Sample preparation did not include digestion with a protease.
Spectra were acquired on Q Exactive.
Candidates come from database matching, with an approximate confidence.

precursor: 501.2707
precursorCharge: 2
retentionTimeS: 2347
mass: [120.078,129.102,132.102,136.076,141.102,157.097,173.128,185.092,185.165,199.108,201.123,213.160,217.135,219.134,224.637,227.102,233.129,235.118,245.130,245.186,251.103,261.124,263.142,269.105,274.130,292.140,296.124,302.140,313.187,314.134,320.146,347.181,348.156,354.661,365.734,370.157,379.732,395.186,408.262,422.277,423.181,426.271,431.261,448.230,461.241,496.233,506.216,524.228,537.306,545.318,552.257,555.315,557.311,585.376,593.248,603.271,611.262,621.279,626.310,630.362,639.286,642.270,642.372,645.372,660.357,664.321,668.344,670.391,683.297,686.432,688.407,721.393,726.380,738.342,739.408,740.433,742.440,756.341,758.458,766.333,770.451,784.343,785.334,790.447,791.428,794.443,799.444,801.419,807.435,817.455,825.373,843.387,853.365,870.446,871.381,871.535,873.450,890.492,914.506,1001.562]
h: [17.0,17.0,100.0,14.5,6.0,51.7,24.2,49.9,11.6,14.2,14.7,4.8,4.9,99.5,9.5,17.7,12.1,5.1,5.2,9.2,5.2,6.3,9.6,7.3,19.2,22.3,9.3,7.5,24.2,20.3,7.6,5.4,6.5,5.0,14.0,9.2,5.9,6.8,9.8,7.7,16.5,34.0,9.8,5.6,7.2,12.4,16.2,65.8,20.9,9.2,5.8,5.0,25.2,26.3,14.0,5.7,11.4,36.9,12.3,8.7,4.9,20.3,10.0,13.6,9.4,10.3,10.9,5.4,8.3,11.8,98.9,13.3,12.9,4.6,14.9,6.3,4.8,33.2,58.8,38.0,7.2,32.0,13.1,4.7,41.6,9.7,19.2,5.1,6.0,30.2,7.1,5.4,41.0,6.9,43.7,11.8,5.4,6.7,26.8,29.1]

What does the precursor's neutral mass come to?
1000.527 Da [(m/z − 1.00728) × 2].

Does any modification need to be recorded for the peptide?
No reportable modification.

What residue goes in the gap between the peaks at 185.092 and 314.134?
A difference of 129.042 is observed; it matches glutamate (E), residue mass 129.043.

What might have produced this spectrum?
SPEPSKIML (0.99)

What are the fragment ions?
ion	m/z
y1	132.102
a2	157.097
b2	185.092
y2-18	245.130
y2	263.142
b3-18	296.124
internal PSK	313.187
b3	314.134
internal PSKI	426.271
internal PSKIM	557.311
b6	626.310
y6-18	670.391
y6	688.407
b7-18	721.393
b7	739.408
y7-18	799.444
y7	817.455
b8	870.446
y8	914.506

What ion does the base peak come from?
m/z 132.102 = y1; the last residue (L), charge 1+.